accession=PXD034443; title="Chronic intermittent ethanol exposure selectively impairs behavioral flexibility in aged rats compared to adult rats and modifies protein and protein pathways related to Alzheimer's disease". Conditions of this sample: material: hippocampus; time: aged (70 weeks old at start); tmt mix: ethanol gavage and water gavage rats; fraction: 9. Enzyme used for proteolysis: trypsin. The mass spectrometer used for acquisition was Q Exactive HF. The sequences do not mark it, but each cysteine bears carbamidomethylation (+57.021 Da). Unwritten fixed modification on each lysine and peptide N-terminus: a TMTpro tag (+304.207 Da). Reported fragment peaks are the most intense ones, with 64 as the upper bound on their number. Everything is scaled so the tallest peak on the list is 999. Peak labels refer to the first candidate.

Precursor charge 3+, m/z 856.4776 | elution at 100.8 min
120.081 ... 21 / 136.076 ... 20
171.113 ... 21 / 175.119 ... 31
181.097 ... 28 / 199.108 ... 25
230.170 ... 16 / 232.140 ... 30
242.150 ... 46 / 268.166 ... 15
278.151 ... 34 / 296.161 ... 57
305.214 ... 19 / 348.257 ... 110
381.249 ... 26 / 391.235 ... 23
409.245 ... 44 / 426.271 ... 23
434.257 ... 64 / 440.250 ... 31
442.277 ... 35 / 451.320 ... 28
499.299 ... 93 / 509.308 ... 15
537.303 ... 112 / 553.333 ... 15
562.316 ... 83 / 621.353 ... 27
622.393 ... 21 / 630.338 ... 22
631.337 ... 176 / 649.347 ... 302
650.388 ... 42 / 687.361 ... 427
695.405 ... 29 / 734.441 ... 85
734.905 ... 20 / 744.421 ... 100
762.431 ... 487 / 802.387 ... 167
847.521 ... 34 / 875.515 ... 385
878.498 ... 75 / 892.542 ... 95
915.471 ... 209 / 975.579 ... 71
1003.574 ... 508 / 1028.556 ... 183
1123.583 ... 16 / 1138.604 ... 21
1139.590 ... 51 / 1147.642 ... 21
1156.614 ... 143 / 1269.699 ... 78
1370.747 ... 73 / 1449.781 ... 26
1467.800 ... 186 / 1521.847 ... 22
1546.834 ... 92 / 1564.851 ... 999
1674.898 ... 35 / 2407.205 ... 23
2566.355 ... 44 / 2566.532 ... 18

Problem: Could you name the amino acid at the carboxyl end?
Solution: Arginine (R).

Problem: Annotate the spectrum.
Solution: y1 +R 175.119, y2 +G 232.140, y4 +PL 442.277, y5 +G 499.299, y6 +M 630.338, y7 +G 687.361, y8 +N(+0.98) 802.387, y9 +L 915.471, y10 +L 1028.556, y11 +Q 1156.614, y12 +L 1269.699, y13 +T 1370.747, y14 +P 1467.800, y15 +P 1564.851, b1 +E 434.257, b2 +Q 562.316, b3 +S 649.347, b4 +L 762.431, b5 +L 875.515, b6 +Q 1003.574, y11-NH3 1139.590, y14-H2O 1449.781, y15-H2O 1546.834, y16-H2O 1674.898, b3-H2O 631.337, b4-H2O 744.421, b11-H2O 1521.847, a3 621.353, a4 734.441, a5 847.521, a6 975.579, LG internal 171.113, PT-H2O internal 181.097, PT internal 199.108, LQ internal 242.150, GPL internal 268.166, PPT-H2O internal 278.151, PPT internal 296.161, PPTL internal 409.245, PTLQ internal 440.250, PPTLQ internal 537.303, PTLQL internal 553.333, PPTLQL internal 650.388, whole tag 305.214

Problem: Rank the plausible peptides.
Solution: EQSLLQPPTLQLLN(+0.98)GMGPLGR
How sure: 99%
Alternatives: none found

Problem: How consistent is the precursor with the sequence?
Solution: The calculated value is m/z 856.4777, and the resulting error is -0.1 ppm.